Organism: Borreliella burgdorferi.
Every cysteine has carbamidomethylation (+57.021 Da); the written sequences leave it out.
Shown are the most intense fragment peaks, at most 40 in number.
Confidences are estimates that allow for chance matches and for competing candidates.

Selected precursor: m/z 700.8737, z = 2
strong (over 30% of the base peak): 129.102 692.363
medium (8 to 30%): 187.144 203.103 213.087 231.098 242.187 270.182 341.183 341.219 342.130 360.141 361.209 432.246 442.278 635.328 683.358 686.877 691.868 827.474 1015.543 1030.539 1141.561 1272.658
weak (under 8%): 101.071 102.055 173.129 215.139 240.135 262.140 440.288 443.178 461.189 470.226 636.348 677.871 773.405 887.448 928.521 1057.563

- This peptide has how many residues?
  It contains 11 residues.

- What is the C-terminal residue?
  Lysine, written K.

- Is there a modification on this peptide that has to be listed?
  Yes, the peptide carries deamidation on N10.

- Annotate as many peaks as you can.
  [(102.055, "immonium E"), (129.102, "y1-18"), (242.187, "b2"), (262.140, "y2"), (361.209, "y3"), (691.868, "parent-18^2+"), (692.363, "parent-17^2+"), (1141.561, "y9-18"), (1272.658, "y10")]

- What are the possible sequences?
  #1 KLEKYNTYVN[+0.9840]K (confidence 0.99)

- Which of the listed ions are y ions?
  y2, y3 and y10.

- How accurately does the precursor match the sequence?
  Expected m/z 700.8746; deviation -1.3 ppm.